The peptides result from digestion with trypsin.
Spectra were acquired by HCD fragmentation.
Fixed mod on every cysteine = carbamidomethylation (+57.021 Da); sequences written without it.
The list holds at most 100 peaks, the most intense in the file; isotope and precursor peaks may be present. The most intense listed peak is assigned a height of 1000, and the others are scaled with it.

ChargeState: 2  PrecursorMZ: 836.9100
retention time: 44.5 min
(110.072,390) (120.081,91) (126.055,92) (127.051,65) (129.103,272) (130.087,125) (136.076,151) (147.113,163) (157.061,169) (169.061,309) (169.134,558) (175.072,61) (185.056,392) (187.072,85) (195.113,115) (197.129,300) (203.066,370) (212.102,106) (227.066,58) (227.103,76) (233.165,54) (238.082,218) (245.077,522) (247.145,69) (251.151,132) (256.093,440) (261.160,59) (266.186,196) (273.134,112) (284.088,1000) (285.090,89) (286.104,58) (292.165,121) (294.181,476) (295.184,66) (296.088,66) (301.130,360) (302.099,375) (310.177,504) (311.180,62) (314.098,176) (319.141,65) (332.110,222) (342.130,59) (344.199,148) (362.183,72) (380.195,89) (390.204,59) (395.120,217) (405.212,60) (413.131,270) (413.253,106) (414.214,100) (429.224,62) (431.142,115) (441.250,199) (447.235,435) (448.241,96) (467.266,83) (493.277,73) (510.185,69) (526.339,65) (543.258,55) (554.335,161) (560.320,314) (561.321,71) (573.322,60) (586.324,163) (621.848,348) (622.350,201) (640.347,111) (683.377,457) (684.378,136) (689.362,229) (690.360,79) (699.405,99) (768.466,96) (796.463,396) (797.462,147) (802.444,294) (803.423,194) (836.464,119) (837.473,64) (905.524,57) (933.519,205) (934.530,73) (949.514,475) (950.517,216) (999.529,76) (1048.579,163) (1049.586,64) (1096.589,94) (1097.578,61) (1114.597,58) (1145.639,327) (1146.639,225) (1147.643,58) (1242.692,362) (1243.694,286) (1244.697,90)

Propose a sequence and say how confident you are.
[Acetyl]-GSDEPPVFLEIHYK, 90%

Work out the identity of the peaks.
imm. H: 110.07
imm. F: 120.08
y1-H2O: 129.10
y1-NH3: 130.09
imm. Y: 136.08
y1: 147.11
b2-H2O: 169.06
b2: 187.07
b3-H2O: 284.09
b3-H2O M+1: 285.09
y2-H2O: 292.17
internal PPV: 294.18
internal PPV M+1: 295.18
b3: 302.10
y2: 310.18
y2 M+1: 311.18
internal SDE-H2O: 314.10
internal SDE: 332.11
internal DEP: 342.13
internal PVF: 344.20
internal EIH-H2O: 362.18
internal EIH: 380.20
internal FLE: 390.20
b4-H2O: 413.13
internal IHY: 414.21
y3-H2O: 429.22
b4: 431.14
internal PPVF: 441.25
y3: 447.24
y3 M+1: 448.24
internal LEIH: 493.28
b5-H2O: 510.19
internal EIHY: 543.26
internal PPVFL: 554.34
y4: 560.32
y4 M+1: 561.32
y9++: 573.32
internal PVFLE: 586.32
y10++: 621.85
y10++ M+1: 622.35
internal PPVFLE: 683.38
internal PPVFLE M+1: 684.38
y5: 689.36
y5 M+1: 690.36
internal PVFLEI: 699.41
y6: 802.44
y7: 949.51
y7 M+1: 950.52
y8: 1048.58
y8 M+1: 1049.59
y9: 1145.64
y9 M+1: 1146.64
y9 M+2: 1147.64
y10: 1242.69
y10 M+1: 1243.69
y10 M+2: 1244.70

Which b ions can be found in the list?
b2, b3 and b4.

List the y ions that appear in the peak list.
y1, y2, y3, y4, y5, y6, y7, y8, y9 and y10.